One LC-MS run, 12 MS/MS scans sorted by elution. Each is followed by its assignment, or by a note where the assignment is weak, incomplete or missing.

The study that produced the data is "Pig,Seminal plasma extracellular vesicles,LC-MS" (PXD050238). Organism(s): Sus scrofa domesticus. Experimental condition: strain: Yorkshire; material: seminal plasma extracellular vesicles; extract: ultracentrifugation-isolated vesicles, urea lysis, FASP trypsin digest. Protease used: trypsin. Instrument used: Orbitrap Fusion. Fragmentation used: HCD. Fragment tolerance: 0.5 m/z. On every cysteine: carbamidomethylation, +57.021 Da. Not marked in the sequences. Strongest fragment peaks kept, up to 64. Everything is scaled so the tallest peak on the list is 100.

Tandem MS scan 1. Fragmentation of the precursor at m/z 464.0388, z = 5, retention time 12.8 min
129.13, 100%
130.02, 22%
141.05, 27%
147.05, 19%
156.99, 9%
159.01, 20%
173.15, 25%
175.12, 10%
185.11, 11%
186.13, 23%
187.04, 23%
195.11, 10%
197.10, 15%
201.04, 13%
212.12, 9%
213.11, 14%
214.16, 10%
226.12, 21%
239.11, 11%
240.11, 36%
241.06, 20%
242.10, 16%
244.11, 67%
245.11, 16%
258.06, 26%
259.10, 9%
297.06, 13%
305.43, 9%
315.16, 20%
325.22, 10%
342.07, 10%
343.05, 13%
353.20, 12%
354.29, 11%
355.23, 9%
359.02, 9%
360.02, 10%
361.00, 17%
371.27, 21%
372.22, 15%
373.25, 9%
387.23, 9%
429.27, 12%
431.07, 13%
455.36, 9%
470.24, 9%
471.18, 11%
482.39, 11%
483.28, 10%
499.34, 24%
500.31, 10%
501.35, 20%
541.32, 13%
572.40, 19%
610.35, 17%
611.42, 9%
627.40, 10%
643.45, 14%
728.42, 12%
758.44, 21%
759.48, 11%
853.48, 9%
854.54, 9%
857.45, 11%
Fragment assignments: 147.05 = y1 +K, 244.11 = y2 +P, 501.35 = y4 +EK, 572.40 = y5 +A, 643.45 = y6 +A, 758.44 = y7 +D, 627.40 = b5, 129.13 = y1-18, 226.12 = y2-18, 239.11 = b2-18, 240.11 = b2-17, 353.20 = b3-17, 610.35 = b5-17, 853.48 = b7-17 or y8-18, 611.42 = b5-17 iso1, 759.48 = y7 iso1
What it could be:
- QQIKEN[+0.9840]KEEETSIDAAEKPK (45%)
- QQ[+0.9840]IKENKEEETSIDAAEKPK (35%)
- Q[+0.9840]QIKENKEEETSIDAAEKPK (15%)
Too few site-determining ions to place the modification firmly.

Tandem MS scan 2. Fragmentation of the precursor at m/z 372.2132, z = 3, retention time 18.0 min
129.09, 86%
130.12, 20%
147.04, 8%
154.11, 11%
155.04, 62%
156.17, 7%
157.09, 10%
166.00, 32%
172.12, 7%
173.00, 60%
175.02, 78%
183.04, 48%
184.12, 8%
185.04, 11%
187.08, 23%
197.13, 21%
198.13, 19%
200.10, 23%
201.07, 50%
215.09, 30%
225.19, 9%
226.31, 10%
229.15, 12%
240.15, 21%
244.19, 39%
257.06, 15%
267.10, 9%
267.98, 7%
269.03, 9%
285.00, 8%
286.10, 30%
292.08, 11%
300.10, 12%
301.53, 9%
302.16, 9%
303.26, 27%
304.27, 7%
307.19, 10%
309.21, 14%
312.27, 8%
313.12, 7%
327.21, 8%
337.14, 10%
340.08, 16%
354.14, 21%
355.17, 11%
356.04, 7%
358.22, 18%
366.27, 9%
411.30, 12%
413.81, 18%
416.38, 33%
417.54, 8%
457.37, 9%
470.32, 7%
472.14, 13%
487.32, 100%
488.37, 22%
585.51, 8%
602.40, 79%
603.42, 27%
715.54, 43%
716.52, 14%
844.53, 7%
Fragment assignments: 175.02 = y1 +R, 303.26 = y2 +K, 416.38 = y3 +L, 487.32 = y4 +A, 244.19 = y4(2+), 602.40 = y5 +N[+0.9840], 715.54 = y6 +L, 358.22 = y6(2+), 844.53 = y7 +E, 200.10 = b2 +AQ, 157.09 = y1-18, 470.32 = y4-17, 172.12 = a2, 366.27 = precursor-18(3+), 417.54 = y3 iso1, 488.37 = y4 iso1, 603.42 = y5 iso1, 716.52 = y6 iso1
What it could be:
- AQAELN[+0.9840]ALKR (99%)

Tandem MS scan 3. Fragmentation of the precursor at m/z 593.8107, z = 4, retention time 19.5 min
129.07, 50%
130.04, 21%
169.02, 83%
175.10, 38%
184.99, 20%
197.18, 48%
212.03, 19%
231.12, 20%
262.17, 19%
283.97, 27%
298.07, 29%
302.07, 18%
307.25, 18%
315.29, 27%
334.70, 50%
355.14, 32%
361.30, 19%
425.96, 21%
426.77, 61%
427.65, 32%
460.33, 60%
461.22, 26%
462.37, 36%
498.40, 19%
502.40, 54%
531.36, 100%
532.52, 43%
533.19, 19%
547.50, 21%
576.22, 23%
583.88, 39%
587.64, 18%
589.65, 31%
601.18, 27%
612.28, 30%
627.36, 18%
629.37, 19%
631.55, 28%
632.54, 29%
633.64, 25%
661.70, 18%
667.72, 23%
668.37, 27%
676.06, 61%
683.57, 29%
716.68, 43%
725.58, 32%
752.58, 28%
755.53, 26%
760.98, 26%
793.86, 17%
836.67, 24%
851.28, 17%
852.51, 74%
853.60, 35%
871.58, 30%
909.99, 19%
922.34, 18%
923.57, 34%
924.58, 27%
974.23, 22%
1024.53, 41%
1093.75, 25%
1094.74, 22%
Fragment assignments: 175.10 = y1 +R, 262.17 = y2 +S, 361.30 = y3 +V, 460.33 = y4 +V, 531.36 = y5 +A, 668.37 = y6 +H, 334.70 = y6(2+), 755.53 = y7 +S, 852.51 = y8 +P, 426.77 = y8(2+), 923.57 = y9 +A, 462.37 = y9(2+), 1093.75 = y11 +AV, 547.50 = y11(2+), 752.58 = y14(2+) +CHL, 974.23 = y18(2+), 1024.53 = y19(2+) +T, 683.57 = y19(3+), 583.88 = b10(2+), 676.06 = b12(2+) +LA, 725.58 = b13(2+) +V, 760.98 = b14(2+) +A, 307.25 = b3-18, 631.55 = b11-18(2+), 716.68 = y20(3+) or b13-18(2+), 589.65 = precursor-18(4+), 532.52 = y5 iso1, 853.60 = y8 iso1
What it could be:
- KPVTEAQN[+0.9840]CHLAVAPSHAVVSR (65%)
- KPVTEAQ[+0.9840]NCHLAVAPSHAVVSR (15%)
- something else (20%)
Too few site-determining ions to place the modification firmly.

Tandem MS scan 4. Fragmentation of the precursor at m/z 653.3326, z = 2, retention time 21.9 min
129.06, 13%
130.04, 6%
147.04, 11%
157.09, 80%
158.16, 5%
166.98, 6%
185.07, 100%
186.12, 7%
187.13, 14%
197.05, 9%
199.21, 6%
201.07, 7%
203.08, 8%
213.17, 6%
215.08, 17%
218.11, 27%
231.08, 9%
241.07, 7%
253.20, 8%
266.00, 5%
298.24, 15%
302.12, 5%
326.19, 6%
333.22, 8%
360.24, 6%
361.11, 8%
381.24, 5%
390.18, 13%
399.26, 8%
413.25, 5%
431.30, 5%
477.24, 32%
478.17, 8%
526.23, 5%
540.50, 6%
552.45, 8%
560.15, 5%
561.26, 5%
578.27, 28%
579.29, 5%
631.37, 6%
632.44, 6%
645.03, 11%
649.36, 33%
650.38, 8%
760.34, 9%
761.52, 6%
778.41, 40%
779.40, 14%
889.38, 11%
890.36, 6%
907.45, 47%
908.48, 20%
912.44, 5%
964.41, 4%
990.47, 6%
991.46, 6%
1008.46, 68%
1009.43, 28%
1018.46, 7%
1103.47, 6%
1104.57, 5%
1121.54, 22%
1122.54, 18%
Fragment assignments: 147.04 = y1 +K, 218.11 = y2 +A, 333.22 = y3 +N[+0.9840], 390.18 = y4 +G, 477.24 = y5 +S, 578.27 = y6 +T, 649.36 = y7 +A, 778.41 = y8 +E, 907.45 = y9 +E, 1008.46 = y10 +T, 1121.54 = y11 +L, 185.07 = b2 +AL, 298.24 = b3 +L, 399.26 = b4 +T, 129.06 = y1-18, 201.07 = y2-17, 631.37 = y7-18, 760.34 = y8-18, 889.38 = y9-18, 990.47 = y10-18, 991.46 = y10-17, 1103.47 = y11-18, 381.24 = b4-18, 157.09 = a2, 478.17 = y5 iso1, 579.29 = y6 iso1, 650.38 = y7 iso1, 761.52 = y8-18 iso1, 779.40 = y8 iso1, 908.48 = y9 iso1, 1009.43 = y10 iso1, 1122.54 = y11 iso1
What it could be:
- ALLTEEATSGN[+0.9840]AK (99%)

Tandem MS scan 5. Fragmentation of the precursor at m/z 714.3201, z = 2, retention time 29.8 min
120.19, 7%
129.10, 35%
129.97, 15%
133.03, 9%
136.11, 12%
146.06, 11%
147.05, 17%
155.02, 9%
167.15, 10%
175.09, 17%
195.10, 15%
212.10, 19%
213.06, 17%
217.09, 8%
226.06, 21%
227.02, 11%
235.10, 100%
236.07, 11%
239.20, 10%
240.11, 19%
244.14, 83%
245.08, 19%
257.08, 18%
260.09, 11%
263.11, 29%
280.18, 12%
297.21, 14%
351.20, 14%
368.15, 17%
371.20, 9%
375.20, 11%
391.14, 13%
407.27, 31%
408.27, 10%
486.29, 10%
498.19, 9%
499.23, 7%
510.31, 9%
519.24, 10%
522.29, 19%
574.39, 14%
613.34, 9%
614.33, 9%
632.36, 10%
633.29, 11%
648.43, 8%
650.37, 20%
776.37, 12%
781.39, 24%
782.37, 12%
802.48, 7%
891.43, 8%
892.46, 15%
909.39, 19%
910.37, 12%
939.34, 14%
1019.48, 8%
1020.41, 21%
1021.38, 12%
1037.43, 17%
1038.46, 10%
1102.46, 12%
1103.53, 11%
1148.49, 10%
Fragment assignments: 147.05 = y1 +K, 244.14 = y2 +P, 407.27 = y3 +Y, 522.29 = y4 +N[+0.9840], 650.37 = y5 +Q, 781.39 = y6 +M, 909.39 = y7 +Q, 1037.43 = y8 +Q, 263.11 = b2 +DF, 391.14 = b3 +Q, 519.24 = b4 +Q, 129.10 = y1-18, 633.29 = y5-17, 891.43 = y7-18, 1020.41 = y8-17, 1148.49 = y9-17, 235.10 = a2, 120.19 = Imm-F, 136.11 = Imm-Y, 408.27 = y3 iso1, 782.37 = y6 iso1, 910.37 = y7 iso1, 1038.46 = y8 iso1
What it could be:
- DFQQQMQN[+0.9840]YPK (98%)

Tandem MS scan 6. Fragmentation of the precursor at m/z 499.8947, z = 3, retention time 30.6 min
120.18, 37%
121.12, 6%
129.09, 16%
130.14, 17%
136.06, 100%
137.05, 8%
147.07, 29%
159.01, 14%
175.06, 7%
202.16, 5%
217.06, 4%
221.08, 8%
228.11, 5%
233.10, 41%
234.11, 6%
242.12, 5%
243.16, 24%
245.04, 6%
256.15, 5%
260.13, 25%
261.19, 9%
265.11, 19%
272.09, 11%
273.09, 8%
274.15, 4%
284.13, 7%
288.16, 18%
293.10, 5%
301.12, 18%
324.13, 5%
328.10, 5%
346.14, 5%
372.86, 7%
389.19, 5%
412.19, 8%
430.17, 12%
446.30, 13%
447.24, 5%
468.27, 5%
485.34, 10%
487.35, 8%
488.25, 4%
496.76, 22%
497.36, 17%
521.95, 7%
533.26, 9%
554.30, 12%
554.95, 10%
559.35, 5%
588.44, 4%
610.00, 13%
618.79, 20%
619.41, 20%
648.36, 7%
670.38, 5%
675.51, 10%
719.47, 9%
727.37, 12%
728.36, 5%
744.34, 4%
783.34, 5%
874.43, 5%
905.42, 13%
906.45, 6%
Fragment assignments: 147.07 = y1 +K, 260.13 = y2 +I, 533.26 = y5 +GTN[+0.9840], 648.36 = y6 +D, 719.47 = y7 +A, 905.42 = y8 +W, 521.95 = y9(2+) +H, 293.10 = b2 +YE, 129.09 = y1-18, 130.14 = y1-17, 242.12 = y2-18, 243.16 = y2-17, 265.11 = a2, 136.06 = Imm-Y, 159.01 = Imm-W, 906.45 = y8 iso1
What it could be:
- YEYHWADGTN[+0.9840]IK (90%)

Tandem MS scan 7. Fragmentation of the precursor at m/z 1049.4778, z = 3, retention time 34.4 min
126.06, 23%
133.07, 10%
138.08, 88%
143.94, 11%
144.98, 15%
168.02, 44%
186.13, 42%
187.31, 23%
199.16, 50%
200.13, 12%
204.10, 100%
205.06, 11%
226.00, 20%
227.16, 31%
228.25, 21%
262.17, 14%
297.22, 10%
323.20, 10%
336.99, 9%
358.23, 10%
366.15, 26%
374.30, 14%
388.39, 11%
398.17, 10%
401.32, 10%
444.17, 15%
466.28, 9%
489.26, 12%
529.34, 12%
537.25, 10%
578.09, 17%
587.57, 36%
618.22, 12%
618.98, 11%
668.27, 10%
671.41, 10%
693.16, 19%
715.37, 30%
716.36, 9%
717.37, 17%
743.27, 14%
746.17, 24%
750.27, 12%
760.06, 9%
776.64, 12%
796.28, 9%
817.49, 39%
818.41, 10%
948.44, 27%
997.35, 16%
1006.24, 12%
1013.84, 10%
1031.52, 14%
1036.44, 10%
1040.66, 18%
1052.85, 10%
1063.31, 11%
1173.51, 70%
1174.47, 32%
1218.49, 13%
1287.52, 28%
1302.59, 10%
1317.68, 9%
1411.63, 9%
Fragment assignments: 374.30 = y3 +AQR, 489.26 = y4 +D, 618.22 = y5 +E, 817.49 = y7 +AQ, 948.44 = y8 +M, 1173.51 = y10 +PQ, 587.57 = y10(2+), 1287.52 = y11 +N, 715.37 = y18(3+), 227.16 = b2 +LL, 760.06 = b13(2+), 1036.44 = b18(2+), 199.16 = a2, 818.41 = y7 iso1, 1174.47 = y10 iso1
What it could be:
- LLVSMCQGNRDEN[+0.9840]QNVNPQMAQEDAQR (35%)
- LLVSMCQGN[+0.9840]RDENQNVNPQMAQEDAQR (20%)
- LLVSMCQGNRDENQN[+0.9840]VNPQMAQEDAQR (15%)
- something else (30%)
Too few site-determining ions to place the modification firmly.

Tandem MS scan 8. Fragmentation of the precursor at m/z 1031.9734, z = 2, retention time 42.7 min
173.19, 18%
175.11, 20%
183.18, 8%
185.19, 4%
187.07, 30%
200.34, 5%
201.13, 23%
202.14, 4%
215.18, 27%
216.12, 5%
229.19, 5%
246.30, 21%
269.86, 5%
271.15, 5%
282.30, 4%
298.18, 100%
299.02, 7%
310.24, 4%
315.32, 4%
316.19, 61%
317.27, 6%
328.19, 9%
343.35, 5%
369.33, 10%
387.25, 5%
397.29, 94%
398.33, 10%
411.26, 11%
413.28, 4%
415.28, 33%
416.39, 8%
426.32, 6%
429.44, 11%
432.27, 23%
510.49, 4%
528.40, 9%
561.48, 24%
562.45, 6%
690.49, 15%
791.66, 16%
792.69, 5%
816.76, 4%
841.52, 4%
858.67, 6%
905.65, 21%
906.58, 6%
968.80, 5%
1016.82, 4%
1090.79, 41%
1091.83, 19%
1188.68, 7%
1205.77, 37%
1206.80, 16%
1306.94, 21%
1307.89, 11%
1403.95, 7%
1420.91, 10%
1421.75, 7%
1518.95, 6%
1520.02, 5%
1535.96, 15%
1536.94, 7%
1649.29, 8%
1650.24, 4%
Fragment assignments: 175.11 = y1 +R, 246.30 = y2 +A, 432.27 = y3 +W, 561.48 = y4 +E, 690.49 = y5 +E, 791.66 = y6 +T, 905.65 = y7 +N, 1090.79 = y9 +GQ, 1205.77 = y10 +N[+0.9840], 1306.94 = y11 +T, 1420.91 = y12 +N, 1535.96 = y13 +D, 215.18 = b2 +DV, 316.19 = b3 +T, 415.28 = b4 +V, 528.40 = b5 +L, 858.67 = b8 +DNT, 229.19 = y2-17, 1188.68 = y10-17, 298.18 = b3-18, 397.29 = b4-18, 510.49 = b5-18, 841.52 = b8-17, 187.07 = a2, 387.25 = a4, 398.33 = b4-18 iso1, 416.39 = b4 iso1, 562.45 = y4 iso1, 792.69 = y6 iso1, 906.58 = y7 iso1, 1091.83 = y9 iso1, 1206.80 = y10 iso1, 1307.89 = y11 iso1, 1421.75 = y12 iso1, 1536.94 = y13 iso1
What it could be:
- DVTVLDNTN[+0.9840]GQNTEEWAR (90%)
- DVTVLDNTNGQN[+0.9840]TEEWAR (5%)
Too few site-determining ions to place the modification firmly.

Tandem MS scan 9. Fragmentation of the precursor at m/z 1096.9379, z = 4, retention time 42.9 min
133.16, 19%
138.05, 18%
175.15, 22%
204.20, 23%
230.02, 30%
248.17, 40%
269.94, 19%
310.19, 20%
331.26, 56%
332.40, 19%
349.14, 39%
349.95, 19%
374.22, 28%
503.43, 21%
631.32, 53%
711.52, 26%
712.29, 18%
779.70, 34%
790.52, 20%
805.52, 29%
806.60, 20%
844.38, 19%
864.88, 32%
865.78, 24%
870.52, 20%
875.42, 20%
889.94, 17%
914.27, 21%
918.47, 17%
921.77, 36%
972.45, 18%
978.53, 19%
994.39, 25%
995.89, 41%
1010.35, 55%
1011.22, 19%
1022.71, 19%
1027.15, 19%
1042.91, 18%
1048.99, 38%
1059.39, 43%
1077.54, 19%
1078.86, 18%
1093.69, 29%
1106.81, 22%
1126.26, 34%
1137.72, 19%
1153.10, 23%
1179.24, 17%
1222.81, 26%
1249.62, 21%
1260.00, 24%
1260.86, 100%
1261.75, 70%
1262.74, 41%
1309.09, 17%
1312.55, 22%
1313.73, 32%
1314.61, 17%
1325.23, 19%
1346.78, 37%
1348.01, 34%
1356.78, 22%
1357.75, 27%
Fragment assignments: 175.15 = y1 +R, 138.05 = y2(2+) +V, 631.32 = y11(2+), 711.52 = y12(2+) +C, 1059.39 = y18(2+), 1312.55 = y22(2+), 995.89 = y25(3+) +CIS, 1077.54 = y28(3+) +SGT, 1313.73 = y34(3+), 248.17 = b2 +CS, 349.14 = b3 +T, 331.26 = b3-18, 133.16 = a1, 921.77 = y16(2+) or y7
What it could be:
- CSTPEM[+15.9949]ECGSSGTCISPSHWCDGILHCPGGEDEN[+0.9840]QCVR as its M+1 isotope (45%)
- CSTPEM[+15.9949]ECGSSGTCISPSHWCDGILHCPGGEDENQCVR as its M+2 isotope (25%)
- CSTPEM[+15.9949]ECGSSGTCISPSHWCDGILHCPGGEDENQ[+0.9840]CVR as its M+1 isotope (15%)
A deamidated peptide is hard to tell from a heavier isotope of the unmodified one.

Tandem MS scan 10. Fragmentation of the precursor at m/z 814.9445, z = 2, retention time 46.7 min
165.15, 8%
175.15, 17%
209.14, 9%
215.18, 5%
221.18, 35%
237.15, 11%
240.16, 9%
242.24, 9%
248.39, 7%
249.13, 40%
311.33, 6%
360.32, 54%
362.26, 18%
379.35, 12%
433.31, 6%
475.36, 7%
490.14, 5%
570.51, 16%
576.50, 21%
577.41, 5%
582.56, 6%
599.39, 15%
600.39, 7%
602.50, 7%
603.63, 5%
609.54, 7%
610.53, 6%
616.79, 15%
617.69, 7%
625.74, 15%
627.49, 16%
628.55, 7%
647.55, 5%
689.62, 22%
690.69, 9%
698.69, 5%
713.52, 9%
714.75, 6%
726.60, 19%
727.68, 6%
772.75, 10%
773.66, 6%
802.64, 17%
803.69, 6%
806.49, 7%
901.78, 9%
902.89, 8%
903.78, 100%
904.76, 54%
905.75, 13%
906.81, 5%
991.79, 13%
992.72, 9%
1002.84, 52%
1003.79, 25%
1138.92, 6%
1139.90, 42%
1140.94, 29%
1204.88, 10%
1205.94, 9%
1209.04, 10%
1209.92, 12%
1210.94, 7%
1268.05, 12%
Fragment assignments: 175.15 = y1 +R, 360.32 = y3 +QG, 475.36 = y4 +N[+0.9840], 576.50 = y5 +T, 689.62 = y6 +I, 802.64 = y7 +L, 903.78 = y8 +T, 1002.84 = y9 +V, 1139.90 = y10 +H, 570.51 = y10(2+), 1268.05 = y11 +Q, 249.13 = b2 +TF, 362.26 = b3 +L, 627.49 = b5 +QH, 726.60 = b6 +V, 215.18 = y2-17, 625.74 = y11-18(2+), 609.54 = b5-18, 221.18 = a2, 599.39 = a5, 698.69 = a6, 577.41 = y5 iso1, 628.55 = b5 iso1, 690.69 = y6 iso1, 727.68 = b6 iso1, 803.69 = y7 iso1, 904.76 = y8 iso1, 1003.79 = y9 iso1, 1140.94 = y10 iso1
What it could be:
- TFLQHVTLITN[+0.9840]QGR (95%)

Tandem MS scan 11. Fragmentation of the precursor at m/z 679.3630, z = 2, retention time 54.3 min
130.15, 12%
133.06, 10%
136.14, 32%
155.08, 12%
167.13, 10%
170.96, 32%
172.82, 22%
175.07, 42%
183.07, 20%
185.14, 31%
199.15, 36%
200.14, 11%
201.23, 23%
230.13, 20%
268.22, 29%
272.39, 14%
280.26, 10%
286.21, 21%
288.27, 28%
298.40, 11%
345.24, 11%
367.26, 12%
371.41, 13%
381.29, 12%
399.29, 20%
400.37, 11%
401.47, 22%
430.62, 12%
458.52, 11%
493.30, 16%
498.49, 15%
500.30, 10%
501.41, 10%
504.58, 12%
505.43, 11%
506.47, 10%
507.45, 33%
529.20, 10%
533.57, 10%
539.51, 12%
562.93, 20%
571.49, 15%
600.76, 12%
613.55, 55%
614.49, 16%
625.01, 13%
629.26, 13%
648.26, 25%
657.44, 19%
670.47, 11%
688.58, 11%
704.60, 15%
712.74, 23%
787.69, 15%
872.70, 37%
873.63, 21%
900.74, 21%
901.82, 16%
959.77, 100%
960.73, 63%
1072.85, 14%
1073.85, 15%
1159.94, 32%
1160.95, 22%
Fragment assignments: 175.07 = y1 +R, 288.27 = y2 +I, 401.47 = y3 +L, 613.55 = y5 +PN[+0.9840], 712.74 = y6 +V, 872.70 = y7 +C, 959.77 = y8 +S, 1072.85 = y9 +I, 1159.94 = y10 +S, 629.26 = y11(2+) +P, 199.15 = b2 +TP, 286.21 = b3 +S, 399.29 = b4 +I, 498.49 = y4-18, 268.22 = b3-18, 381.29 = b4-18, 371.41 = a4, 458.52 = a5, 670.47 = precursor-18(2+), 614.49 = y5 iso1, 873.63 = y7 iso1, 960.73 = y8 iso1, 1160.95 = y10 iso1
What it could be:
- TPSISCVPN[+0.9840]LIR (98%)

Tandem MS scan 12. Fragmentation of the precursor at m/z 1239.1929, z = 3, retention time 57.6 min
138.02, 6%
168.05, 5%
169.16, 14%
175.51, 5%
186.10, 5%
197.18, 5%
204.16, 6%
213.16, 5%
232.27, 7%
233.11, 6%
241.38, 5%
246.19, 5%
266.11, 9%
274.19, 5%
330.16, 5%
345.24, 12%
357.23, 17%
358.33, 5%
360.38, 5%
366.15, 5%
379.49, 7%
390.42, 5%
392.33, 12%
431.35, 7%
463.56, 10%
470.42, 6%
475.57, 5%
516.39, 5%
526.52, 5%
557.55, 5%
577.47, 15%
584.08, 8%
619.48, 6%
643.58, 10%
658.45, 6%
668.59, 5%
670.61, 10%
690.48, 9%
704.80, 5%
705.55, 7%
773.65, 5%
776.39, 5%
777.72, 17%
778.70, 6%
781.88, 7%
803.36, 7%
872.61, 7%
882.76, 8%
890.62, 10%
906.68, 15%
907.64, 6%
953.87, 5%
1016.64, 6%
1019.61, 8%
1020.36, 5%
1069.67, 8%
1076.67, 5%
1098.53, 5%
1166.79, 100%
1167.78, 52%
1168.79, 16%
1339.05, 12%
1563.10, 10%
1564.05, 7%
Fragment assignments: 175.51 = y1 +R, 392.33 = y3 +CG, 463.56 = y4 +A, 577.47 = y5 +N, 690.48 = y6 +L, 777.72 = y7 +S, 906.68 = y8 +E, 1069.67 = y9 +Y, 1166.79 = y10 +P, 584.08 = y10(2+), 619.48 = y11(2+) +A, 1339.05 = y12 +T, 773.65 = b8-18, 778.70 = y7 iso1, 907.64 = y8 iso1, 1167.78 = y10 iso1
What it could be:
- PGSSQSCSEGCGPAGCPVCLAEETAPYESLNACGR (90%)